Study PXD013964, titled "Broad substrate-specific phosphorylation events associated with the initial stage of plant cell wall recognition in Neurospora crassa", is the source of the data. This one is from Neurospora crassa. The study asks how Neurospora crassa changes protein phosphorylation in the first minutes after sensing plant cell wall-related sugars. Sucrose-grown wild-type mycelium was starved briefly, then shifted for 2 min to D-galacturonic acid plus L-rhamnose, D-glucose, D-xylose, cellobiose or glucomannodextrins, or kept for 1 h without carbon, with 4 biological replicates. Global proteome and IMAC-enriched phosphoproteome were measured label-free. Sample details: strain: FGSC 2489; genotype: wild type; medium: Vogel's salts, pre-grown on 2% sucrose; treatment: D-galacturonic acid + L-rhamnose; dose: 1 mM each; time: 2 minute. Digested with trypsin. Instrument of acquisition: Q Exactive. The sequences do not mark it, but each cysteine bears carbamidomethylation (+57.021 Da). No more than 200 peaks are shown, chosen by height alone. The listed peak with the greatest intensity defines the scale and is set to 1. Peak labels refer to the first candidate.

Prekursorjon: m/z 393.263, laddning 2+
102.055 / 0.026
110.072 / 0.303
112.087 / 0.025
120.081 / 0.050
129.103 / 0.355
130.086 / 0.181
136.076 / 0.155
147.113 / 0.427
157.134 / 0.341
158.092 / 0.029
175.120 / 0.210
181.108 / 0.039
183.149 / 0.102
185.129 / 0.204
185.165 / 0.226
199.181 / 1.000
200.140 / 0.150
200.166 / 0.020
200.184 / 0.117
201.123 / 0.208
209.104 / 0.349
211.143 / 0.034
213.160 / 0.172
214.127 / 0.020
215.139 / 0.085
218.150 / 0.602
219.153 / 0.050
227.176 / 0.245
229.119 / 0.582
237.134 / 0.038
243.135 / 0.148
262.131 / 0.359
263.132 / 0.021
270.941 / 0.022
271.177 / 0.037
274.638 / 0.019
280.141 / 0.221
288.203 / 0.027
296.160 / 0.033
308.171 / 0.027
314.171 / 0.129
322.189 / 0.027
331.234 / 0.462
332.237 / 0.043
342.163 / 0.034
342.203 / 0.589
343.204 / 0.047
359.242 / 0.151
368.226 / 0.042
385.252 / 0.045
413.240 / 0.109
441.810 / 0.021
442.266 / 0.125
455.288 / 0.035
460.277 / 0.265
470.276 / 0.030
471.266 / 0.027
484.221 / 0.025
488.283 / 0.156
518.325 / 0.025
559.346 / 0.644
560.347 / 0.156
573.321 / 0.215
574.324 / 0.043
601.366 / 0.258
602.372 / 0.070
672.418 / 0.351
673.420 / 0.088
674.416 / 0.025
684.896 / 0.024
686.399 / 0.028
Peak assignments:
immonium E 102.055
y1-18 129.103
y1-17 130.086
y1 147.113
LA-28 internal 157.134
LA internal 185.129
LV-28 internal 185.165
a2 199.181
y2-18 200.140
a2 M+1 200.184
y2-17 201.123
LV internal 213.160
EL-28 internal 215.139
y2 218.150
y2 M+1 219.153
b2 227.176
VE internal 229.119
EL internal 243.135
ELA-18 internal 296.160
ELA internal 314.171
y3 331.234
y3 M+1 332.237
LVE internal 342.203
LVE internal M+1 343.204
VELA internal 413.240
y4-18 442.266
b4 455.288
y4 460.277
y5 559.346
y5 M+1 560.347
Sequence: LLVELAK
Match confidence: 90%
PTMs: none
Theoretical neutral mass: 784.5058 Da
Matched intensity: 67%
Backbone bonds with an ion: 5 of 6
Protein match: Acetyltransferase (NCU07589, Q7SBG7)
Residues: 129-135
Protein's organism: Neurospora crassa
Precursor neutral mass: 784.511 Da
Order not fixed by the main ion series: none